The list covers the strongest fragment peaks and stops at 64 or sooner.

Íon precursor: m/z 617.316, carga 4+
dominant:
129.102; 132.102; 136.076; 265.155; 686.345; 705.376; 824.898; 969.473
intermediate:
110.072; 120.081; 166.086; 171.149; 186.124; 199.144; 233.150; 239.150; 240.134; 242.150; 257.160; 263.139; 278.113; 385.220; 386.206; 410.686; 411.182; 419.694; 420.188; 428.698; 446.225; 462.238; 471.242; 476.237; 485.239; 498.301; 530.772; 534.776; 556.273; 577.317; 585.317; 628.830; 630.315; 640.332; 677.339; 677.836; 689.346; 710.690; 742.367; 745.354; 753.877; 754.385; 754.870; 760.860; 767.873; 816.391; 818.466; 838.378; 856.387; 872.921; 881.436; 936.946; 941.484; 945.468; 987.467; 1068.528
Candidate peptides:
1. AGKQLEDGRTLSDYNIQKESTL - 99%
Elemental formula: C104H172N30O39 | Calculated mass: 2465.2398 Da | Cleavages seen: 13 of 21 | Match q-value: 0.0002 | Residues the ladder does not order: A1-K3, E6-D7, G8-L11, K18-S20
Labelled peaks: y1 +L (132.10); y2 +T (233.15); y5 +KES (577.32); y6 +Q (705.38); y7 +I (818.47); b3 +AGK (257.16); b4 +Q (385.22); b5 +L (498.30); b7 +ED (742.37); b11(2+) (585.32); b12(2+) +S (628.83); b13(2+) +D (686.35); b14(2+) +Y (767.87); b15(2+) +N (824.90); b16(2+) +I (881.44); b17(2+) +Q (945.47); b3-H2O (239.15); b3-NH3 (240.13); b3-H2O(2+) (120.08); b13-H2O(2+) (677.34); b13-NH3(2+) (677.84); b15-NH3(2+) (816.39); b16-NH3(2+) (872.92); b17-NH3(2+) (936.95); int. GK (186.12); int. QL (242.15); int. YN (278.11); int. KEST (446.23); imm Y (136.08)

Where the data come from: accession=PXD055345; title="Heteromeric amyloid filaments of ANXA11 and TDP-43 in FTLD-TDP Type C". The sample was taken from Homo sapiens. Experimental condition: material: prefrontal cortex, sarkosyl-insoluble filament extract; clinical group: FTLD-TDP type C; extract: sarkosyl-insoluble, chymotrypsin digest; fraction: 2. The proteins had been digested by chymotrypsin. The instrument was Q Exactive Plus, and the fragmentation method was HCD.